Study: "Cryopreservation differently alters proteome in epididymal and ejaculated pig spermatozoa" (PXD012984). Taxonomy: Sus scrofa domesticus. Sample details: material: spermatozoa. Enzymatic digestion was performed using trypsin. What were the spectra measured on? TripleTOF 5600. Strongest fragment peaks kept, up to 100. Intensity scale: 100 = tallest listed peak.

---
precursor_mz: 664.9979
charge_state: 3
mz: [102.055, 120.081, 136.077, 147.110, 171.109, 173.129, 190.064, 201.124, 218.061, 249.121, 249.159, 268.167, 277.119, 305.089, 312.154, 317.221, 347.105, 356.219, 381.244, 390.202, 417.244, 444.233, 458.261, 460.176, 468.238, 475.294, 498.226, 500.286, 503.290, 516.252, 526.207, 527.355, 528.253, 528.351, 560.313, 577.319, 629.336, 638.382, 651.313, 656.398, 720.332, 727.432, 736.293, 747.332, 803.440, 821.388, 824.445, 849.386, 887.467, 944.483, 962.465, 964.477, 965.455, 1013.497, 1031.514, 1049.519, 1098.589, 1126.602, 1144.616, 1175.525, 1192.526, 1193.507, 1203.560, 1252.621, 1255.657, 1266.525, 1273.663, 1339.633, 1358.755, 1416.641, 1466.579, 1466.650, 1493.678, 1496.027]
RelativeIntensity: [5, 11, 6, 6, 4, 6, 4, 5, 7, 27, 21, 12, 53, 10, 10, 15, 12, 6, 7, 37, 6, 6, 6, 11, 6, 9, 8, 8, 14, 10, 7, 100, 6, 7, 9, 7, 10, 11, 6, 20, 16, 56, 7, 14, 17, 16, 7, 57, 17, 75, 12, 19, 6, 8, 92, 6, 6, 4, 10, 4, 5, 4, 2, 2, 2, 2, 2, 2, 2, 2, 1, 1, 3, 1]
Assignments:
147.110 → y1
317.221 → y3
527.355 → y5
656.398 → y6
727.432 → y7
887.467 → y8
444.233 → y8^2
944.483 → y9
1031.514 → y10
1144.616 → y11
1273.663 → y12
277.119 → b2
390.202 → b3
503.290 → b4
560.313 → b5
720.332 → b6
849.386 → b7
962.465 → b8
1266.525 → b11
1466.650 → b13
638.382 → y6-18
1013.497 → y10-18
1126.602 → y11-18
1255.657 → y12-18
1416.641 → y13-17
249.121 → a2
475.294 → a4
821.388 → a7
173.129 → LS-28 internal
190.064 → GC(cam)-28 internal
201.124 → LS internal
218.061 → GC(cam) internal
268.167 → PLG internal
305.089 → SGC(cam) internal
347.105 → GC(cam)E internal
356.219 → ELL internal
102.055 → immonium E
120.081 → immonium F
What it could be:
- FELLGC(cam)ELSGC(cam)AEPLGLK (confident, 99%)
PTMs: carbamidomethylation on C6 and carbamidomethylation on C11
Error: +1.1 ppm
Cleavages seen: 14 of 17